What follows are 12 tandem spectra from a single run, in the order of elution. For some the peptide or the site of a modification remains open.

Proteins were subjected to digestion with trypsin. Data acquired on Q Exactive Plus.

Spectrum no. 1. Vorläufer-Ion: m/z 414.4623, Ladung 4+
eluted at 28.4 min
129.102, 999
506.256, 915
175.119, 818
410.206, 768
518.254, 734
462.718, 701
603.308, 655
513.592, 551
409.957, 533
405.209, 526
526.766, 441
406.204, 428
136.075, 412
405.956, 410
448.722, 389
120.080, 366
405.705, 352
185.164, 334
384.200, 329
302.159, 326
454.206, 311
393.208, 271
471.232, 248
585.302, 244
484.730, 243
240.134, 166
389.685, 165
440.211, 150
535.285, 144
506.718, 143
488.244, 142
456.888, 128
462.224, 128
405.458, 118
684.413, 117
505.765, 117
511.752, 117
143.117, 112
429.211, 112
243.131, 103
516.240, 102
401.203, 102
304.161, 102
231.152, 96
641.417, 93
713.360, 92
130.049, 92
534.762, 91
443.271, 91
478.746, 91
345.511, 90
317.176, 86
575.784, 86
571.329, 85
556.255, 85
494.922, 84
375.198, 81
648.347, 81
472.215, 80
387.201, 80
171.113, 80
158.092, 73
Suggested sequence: [+43.0058]-RREFYEKPTTER [80%]; or anything else [20%]
Precursor neutral mass: 1653.820 Da
Fragment ions: 175.12 y1, 304.16 y2, 405.21 y3, 506.26 y4, 603.31 y5, 302.16 y5 2+, 243.13 b3 2+, 462.72 b6 2+, 526.77 b7 2+, 158.09 y1-NH3, 387.20 y3-H2O, 488.24 y4-H2O, 585.30 y5-H2O, 389.69 b5-NH3 2+, 454.21 b6-NH3 2+, 518.25 b7-NH3 2+, 409.96 prec-H2O 4+, 410.21 prec-NH3 4+, 120.08 F immonium, 136.08 Y immonium

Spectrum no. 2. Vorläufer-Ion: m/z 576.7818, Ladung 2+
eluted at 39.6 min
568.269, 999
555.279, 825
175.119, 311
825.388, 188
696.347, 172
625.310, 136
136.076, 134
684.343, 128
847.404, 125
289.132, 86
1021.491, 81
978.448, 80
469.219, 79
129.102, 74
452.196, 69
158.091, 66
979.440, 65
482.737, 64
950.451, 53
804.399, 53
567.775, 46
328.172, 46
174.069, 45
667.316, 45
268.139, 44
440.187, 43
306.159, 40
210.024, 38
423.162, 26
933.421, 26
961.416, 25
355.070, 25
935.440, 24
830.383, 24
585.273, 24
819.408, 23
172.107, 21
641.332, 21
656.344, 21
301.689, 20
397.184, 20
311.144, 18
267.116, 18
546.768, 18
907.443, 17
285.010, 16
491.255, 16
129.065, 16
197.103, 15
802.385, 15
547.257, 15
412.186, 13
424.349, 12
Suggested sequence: [+43.0058]-AGREAGVYMR [90%]
Formula: C47H77N17O15S
Calculated monoisotopic mass: 1151.5506 Da
Precursor neutral mass: 1151.549 Da
Fragment ions: 175.12 y1, 306.16 y2, 469.22 y3, 625.31 y5, 696.35 y6, 825.39 y7, 491.26 y8 2+, 328.17 b3, 585.27 b6, 684.34 b7, 847.40 b8, 978.45 b9, 158.09 y1-NH3, 289.13 y2-NH3, 452.20 y3-NH3, 482.74 y8-NH3 2+, 1021.49 y9-NH3, 311.14 b3-NH3, 440.19 b4-NH3, 667.32 b7-NH3, 830.38 b8-NH3, 961.42 b9-NH3, 656.34 a7, 819.41 a8, 950.45 a9, 567.78 prec-H2O 2+, 568.27 prec-NH3 2+, 129.07 internal AG, 136.08 Y immonium

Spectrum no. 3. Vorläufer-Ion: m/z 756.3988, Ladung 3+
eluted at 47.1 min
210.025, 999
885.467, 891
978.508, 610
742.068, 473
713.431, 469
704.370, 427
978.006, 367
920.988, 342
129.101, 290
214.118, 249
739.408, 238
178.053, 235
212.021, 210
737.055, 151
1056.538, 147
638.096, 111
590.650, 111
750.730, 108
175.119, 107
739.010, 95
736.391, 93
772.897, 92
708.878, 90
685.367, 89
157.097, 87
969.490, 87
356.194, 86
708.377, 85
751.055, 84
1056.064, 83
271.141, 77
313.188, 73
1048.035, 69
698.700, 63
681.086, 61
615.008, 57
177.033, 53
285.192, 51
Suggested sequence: [+43.0058]-IGVNAPKEVSVHREEIYQR [35%]; or anything else [65%]
Precursor neutral mass: 2266.175 Da
Fragment ions: 175.12 y1, 708.38 y5, 772.90 y12 2+, 885.47 y14 2+, 920.99 y15 2+, 978.01 y16 2+, 685.37 y17 3+, 1056.06 y18 2+, 704.37 y18 3+, 157.10 b1, 214.12 b2, 313.19 b3, 969.49 y16-NH3 2+, 129.10 a1, 285.19 a3, 750.73 prec-NH3 3+, 271.14 internal GVN, 978.51 y16 2+ M+1

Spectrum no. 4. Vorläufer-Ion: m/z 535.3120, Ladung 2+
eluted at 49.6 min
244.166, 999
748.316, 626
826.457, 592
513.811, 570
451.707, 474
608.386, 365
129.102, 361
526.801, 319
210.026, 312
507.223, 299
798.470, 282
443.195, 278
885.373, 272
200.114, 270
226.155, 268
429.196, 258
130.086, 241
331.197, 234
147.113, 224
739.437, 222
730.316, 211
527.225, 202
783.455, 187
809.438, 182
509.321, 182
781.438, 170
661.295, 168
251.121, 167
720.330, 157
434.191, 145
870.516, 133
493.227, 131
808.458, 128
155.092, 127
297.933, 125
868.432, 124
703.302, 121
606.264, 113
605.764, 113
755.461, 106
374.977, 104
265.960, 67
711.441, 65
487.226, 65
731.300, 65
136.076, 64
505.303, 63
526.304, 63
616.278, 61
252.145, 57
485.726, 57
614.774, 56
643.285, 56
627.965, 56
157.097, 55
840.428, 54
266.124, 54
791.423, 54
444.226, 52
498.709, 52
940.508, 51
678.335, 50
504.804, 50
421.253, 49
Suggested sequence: [+43.0058]-RPLVVMSPK [85%]; or anything else [15%]
Formula: C47H84N14O12S
Calculated monoisotopic mass: 1068.6114 Da
Precursor neutral mass: 1068.609 Da
Fragment ions: 147.11 y1, 244.17 y2, 331.20 y3, 870.52 y8, 200.11 b1, 509.32 b4, 608.39 b5, 739.44 b6, 826.46 b7, 129.10 y1-H2O, 130.09 y1-NH3, 226.16 y2-H2O, 444.23 y4-H2O, 755.46 y7-H2O, 808.46 b7-H2O, 809.44 b7-NH3, 798.47 a7, 526.30 prec-H2O 2+, 526.80 prec-NH3 2+

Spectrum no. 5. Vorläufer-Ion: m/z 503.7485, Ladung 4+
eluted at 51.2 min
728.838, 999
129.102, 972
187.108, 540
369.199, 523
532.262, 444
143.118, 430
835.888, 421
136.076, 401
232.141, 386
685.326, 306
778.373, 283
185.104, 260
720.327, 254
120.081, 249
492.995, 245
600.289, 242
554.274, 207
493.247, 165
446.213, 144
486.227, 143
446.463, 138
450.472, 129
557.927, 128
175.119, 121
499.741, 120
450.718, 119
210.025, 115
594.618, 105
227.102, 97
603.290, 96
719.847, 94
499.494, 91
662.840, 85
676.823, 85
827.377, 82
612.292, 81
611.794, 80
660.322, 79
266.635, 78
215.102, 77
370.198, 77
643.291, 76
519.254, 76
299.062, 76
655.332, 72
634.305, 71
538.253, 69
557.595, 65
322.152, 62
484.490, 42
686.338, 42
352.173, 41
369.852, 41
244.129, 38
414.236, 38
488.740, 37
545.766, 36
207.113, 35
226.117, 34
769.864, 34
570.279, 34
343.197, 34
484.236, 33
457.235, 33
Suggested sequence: [+43.0058]-GIKDVSFDRSGFQYHGR [75%]; or GIK[+43.0058]DVSFDRSGFQYHGR [10%]; or anything else [15%]
Same sequence; the site is what is uncertain.
Precursor neutral mass: 2010.965 Da
Fragment ions under the best match: 175.12 y1, 232.14 y2, 369.20 y3, 185.10 y3 2+, 532.26 y4, 266.64 y4 2+, 660.32 y5, 554.27 y9 2+, 369.85 y9 3+, 611.79 y10 2+, 685.33 y11 2+, 728.84 y12 2+, 486.23 y12 3+, 778.37 y13 2+, 519.25 y13 3+, 835.89 y14 2+, 557.60 y14 3+, 600.29 y15 3+, 450.47 y15 4+, 457.24 b4, 603.29 b11 2+, 676.82 b12 2+, 352.17 y3-NH3, 643.29 y5-NH3, 322.15 y5-NH3 2+, 545.77 y9-NH3 2+, 720.33 y12-NH3 2+, 769.86 y13-NH3 2+, 827.38 y14-NH3 2+, 499.49 prec-NH3 4+, 187.11 internal VS, 215.10 internal DV, 244.13 internal KD, 343.20 internal KDV, 120.08 F immonium, 136.08 Y immonium, 450.72 y15 4+ M+1, 499.74 prec-NH3 4+ M+1, 557.93 y14 3+ M+1, 612.29 y10 2+ M+1

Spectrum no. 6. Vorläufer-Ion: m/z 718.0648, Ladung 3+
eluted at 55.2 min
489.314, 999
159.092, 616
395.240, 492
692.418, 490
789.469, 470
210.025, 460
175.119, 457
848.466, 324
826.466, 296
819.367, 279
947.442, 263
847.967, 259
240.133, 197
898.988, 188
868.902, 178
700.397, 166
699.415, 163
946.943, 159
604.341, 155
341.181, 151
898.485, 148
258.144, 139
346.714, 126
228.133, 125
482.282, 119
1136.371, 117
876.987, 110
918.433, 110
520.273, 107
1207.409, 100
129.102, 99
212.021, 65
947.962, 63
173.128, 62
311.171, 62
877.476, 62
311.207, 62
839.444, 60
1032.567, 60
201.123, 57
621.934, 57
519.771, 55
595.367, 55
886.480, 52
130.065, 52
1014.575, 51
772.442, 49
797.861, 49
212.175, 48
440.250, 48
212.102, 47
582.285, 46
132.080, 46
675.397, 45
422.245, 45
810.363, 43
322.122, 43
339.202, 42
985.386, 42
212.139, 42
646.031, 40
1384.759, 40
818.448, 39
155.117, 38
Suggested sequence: VGTVTPNVAEAVKNAK[+43.0058]AGQVR [35%]; or anything else [65%]
Precursor neutral mass: 2151.173 Da
Fragment ions: 175.12 y1, 772.44 y7, 886.48 y8, 1014.58 y9, 1384.76 y13, 847.97 y16 2+, 898.49 y17 2+, 258.14 b3, 839.44 y16-NH3 2+, 240.13 b3-H2O, 339.20 b4-H2O, 440.25 b5-H2O, 129.10 a2, 848.47 y16 2+ M+1, 898.99 y17 2+ M+1

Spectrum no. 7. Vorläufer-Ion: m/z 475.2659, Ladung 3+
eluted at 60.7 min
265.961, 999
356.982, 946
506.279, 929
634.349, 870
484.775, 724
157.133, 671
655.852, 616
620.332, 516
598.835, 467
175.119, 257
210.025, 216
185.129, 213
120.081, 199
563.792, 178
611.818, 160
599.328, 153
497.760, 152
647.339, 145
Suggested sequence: LALDFRNTFK[+43.0058]R [75%]; or anything else [25%]
Precursor neutral mass: 1422.776 Da
Fragment ions: 175.12 y1, 506.28 y7 2+, 563.79 y8 2+, 620.33 y9 2+, 655.85 y10 2+, 185.13 b2, 497.76 y7-NH3 2+, 611.82 y9-NH3 2+, 647.34 y10-NH3 2+, 157.13 a2, 120.08 F immonium

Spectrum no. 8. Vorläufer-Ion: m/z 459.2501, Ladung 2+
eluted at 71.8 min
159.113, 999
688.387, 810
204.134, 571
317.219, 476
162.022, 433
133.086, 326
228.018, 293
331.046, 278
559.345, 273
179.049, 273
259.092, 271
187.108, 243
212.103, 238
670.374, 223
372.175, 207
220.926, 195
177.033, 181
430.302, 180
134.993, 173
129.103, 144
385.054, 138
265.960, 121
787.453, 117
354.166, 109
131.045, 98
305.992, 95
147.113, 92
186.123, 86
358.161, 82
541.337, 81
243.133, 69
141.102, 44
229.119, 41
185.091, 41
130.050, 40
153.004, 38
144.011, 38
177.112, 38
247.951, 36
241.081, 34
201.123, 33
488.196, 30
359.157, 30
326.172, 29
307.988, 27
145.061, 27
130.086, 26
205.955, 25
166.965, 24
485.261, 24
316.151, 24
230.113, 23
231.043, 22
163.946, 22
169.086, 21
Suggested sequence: [+43.0058]-SVEEILGK [90%]
Formula: C39H68N10O15
Calculated monoisotopic mass: 916.4866 Da
Precursor neutral mass: 916.486 Da
Fragment ions: 147.11 y1, 204.13 y2, 317.22 y3, 430.30 y4, 559.35 y5, 688.39 y6, 787.45 y7, 131.05 b1, 230.11 b2, 359.16 b3, 488.20 b4, 129.10 y1-H2O, 130.09 y1-NH3, 186.12 y2-H2O, 187.11 y2-NH3, 541.34 y5-H2O, 670.37 y6-H2O, 212.10 b2-H2O, 201.12 internal VE-CO, 229.12 internal VE, 241.08 internal EE-H2O, 243.13 internal EI, 259.09 internal EE, 354.17 internal EEI-H2O, 358.16 internal VEE, 372.18 internal EEI, 485.26 internal EEIL

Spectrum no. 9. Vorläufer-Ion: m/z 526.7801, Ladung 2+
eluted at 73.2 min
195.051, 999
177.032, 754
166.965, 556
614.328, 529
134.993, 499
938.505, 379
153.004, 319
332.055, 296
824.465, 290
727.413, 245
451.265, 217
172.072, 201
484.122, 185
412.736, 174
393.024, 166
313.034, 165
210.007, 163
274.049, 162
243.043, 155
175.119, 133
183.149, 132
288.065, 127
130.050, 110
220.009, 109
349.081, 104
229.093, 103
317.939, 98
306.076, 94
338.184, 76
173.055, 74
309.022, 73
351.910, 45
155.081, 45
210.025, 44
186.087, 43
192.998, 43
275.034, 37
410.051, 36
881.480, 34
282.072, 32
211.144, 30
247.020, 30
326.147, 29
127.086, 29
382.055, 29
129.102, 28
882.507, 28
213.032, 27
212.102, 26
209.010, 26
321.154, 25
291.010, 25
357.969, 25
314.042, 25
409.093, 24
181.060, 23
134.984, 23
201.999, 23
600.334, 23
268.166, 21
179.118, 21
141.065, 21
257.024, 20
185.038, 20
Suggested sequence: [+43.0058]-AGGPLYLYR [85%]; or anything else [15%]
Formula: C49H73N13O13
Calculated monoisotopic mass: 1051.5451 Da
Precursor neutral mass: 1051.546 Da
Fragment ions: 175.12 y1, 338.18 y2, 451.27 y3, 614.33 y4, 727.41 y5, 824.47 y6, 412.74 y6 2+, 881.48 y7, 938.51 y8, 172.07 b2, 229.09 b3, 326.15 b4, 321.15 y2-NH3, 212.10 internal GGP, 268.17 internal GPL

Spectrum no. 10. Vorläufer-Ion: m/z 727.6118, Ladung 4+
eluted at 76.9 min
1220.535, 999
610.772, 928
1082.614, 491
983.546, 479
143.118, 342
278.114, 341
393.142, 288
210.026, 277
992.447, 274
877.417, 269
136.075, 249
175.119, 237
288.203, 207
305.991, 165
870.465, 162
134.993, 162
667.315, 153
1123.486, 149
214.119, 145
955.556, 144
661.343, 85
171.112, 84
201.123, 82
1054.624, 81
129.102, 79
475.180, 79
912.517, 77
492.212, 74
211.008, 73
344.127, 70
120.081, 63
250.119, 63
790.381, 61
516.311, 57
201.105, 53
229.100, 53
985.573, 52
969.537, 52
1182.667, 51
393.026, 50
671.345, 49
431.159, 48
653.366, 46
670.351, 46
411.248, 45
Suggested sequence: GLDVERISLVVNYDIPMDSESYVHR isolated at M+1 [80%]; or GLDVERISLVVN[+0.9840]YDIPMDSESYVHR [20%]
A deamidated peptide is hard to tell from a heavier isotope of the unmodified one.
Precursor neutral mass: 2906.418 Da (M+1 peak)
Fragment ions under the best match: 175.12 y1, 411.25 y3, 661.34 y5, 790.38 y6, 877.42 y7, 992.45 y8, 1123.49 y9, 1220.54 y10, 610.77 y10 2+, 667.32 y11 2+, 171.11 b2, 670.35 b6, 870.47 b8, 983.55 b9, 1082.61 b10, 143.12 a2, 955.56 a9, 1054.62 a10, 201.11 internal PM-CO, 201.12 internal IS, 214.12 internal VN, 229.10 internal PM, 250.12 internal NY-CO, 278.11 internal NY, 344.13 internal PMD, 393.14 internal NYD, 431.16 internal PMDS, 492.21 internal VNYD, 136.08 Y immonium

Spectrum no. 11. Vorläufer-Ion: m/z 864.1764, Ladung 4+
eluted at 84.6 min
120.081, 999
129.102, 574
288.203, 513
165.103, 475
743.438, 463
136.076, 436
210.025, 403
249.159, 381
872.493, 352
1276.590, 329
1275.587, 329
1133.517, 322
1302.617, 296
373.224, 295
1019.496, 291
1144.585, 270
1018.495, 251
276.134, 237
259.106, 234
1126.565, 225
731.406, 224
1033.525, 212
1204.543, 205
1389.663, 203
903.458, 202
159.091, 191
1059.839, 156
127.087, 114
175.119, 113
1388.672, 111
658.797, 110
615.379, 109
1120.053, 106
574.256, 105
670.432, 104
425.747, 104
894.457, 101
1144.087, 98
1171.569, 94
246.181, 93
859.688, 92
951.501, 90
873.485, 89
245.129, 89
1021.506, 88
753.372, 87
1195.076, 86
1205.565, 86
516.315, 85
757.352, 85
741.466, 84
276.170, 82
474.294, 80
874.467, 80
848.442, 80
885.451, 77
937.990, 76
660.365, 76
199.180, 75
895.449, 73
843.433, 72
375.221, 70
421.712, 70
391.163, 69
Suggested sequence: FQDEEVQRDVSIMPYKIVAADN[+0.9840]GDAWLDVK isolated at M+1 [90%]
Formula: C153H234N38O51S
Calculated monoisotopic mass: 3451.6606 Da
Precursor neutral mass: 3452.676 Da (M+1 peak)
Fragment ions: 246.18 y2, 474.29 y4, 660.37 y5, 731.41 y6, 903.46 y8, 1018.50 y9, 1133.52 y10, 1204.54 y11, 1275.59 y12, 1021.51 y27 3+, 1059.84 y28 3+, 276.13 b2, 391.16 b3, 574.26 b9 2+, 129.10 y1-H2O, 885.45 y8-H2O, 1144.59 y21-H2O 2+, 259.11 b2-NH3, 658.80 b11-NH3 2+, 120.08 F immonium, 136.08 Y immonium, 159.09 W immonium, 1019.50 y9 M+1, 1276.59 y12 M+1

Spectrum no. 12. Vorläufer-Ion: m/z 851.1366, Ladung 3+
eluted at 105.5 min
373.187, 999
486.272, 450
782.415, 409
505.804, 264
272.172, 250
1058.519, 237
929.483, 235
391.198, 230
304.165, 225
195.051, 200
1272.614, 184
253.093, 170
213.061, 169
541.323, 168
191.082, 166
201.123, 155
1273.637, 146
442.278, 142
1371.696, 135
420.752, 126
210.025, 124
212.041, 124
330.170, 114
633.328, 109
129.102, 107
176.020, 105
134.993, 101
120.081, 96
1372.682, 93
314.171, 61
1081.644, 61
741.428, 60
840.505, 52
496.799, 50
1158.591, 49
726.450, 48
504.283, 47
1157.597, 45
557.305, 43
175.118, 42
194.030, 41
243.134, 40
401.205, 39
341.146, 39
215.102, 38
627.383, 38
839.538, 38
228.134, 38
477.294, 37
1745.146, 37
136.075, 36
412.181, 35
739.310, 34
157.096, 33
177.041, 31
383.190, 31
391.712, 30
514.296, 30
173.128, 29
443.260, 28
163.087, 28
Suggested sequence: [+43.0058]-ATGKIVQVIGAVVDVEFPQDAVPR [75%]; or ATGK[+43.0058]IVQVIGAVVDVEFPQDAVPR [5%]; or anything else [20%]
Same sequence; the site is what is uncertain.
Precursor neutral mass: 2550.388 Da
Fragment ions under the best match: 175.12 y1, 272.17 y2, 442.28 y4, 557.31 y5, 782.42 y7, 391.71 y7 2+, 929.48 y8, 1058.52 y9, 1157.60 y10, 1272.61 y11, 1371.70 y12, 514.30 b5, 741.43 b7, 840.51 b8, 420.75 b8 2+, 477.29 b9 2+, 505.80 b10 2+, 1081.64 b11, 541.32 b11 2+, 496.80 b10-H2O 2+, 228.13 internal GAV, 314.17 internal VVD, 341.15 internal PQD, 373.19 internal FPQ, 412.18 internal PQDA, 120.08 F immonium, 1158.59 y10 M+1